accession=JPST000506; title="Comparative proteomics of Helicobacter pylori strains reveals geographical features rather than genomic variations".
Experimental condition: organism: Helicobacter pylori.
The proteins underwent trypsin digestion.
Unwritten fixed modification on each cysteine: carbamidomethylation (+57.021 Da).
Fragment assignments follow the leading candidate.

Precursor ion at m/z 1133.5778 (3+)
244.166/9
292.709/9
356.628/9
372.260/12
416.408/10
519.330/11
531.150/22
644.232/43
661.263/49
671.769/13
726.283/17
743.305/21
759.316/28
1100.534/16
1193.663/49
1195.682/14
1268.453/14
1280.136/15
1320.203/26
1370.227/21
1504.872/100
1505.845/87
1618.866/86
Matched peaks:
- 244.166: y(2)+ +PK
- 372.260: y(3)+ +K
- 519.330: y(4)+ +F
- 1193.663: y(10)+
- 1320.203: y(23)++
- 661.263: b(6)+
- 531.150: b(5)-NH3+
- 644.232: b(6)-NH3+
- 743.305: b(7)-NH3+
Sequence: DGM(ox)NNLVTITFSQTEINPTIADEIFVFKPK
Match probability: 60%
Could also be: none
Precursor neutral mass: 3397.712 Da